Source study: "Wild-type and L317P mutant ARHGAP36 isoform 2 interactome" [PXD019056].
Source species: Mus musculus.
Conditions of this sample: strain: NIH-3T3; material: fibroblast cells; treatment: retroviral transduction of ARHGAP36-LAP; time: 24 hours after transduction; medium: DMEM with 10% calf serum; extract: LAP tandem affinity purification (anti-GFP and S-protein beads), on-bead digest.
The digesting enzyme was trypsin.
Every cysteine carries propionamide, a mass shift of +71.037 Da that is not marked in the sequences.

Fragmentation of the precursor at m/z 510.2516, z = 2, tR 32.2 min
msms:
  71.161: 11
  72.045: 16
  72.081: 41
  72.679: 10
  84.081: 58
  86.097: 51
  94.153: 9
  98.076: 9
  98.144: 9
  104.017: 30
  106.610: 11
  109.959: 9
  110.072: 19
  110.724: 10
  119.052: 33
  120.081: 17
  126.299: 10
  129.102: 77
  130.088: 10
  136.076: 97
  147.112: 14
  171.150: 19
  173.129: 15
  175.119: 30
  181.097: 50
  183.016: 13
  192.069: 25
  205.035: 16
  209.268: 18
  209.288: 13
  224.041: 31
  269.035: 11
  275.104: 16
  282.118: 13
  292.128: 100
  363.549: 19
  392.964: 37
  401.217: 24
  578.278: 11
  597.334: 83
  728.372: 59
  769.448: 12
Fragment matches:
ion	m/z
imm V	72.081
imm Y	136.076
y1+	175.119
b2-NH3+	275.104
b2+	292.128
y3+	401.217
y5+	597.334
y6+	728.372
Ranked matches:
1. YQMPVPER | 95%
PTMs: none | Molecular formula: C45H70N12O13S | Monoisotopic mass: 1018.4906 Da | Matched intensity: 39% | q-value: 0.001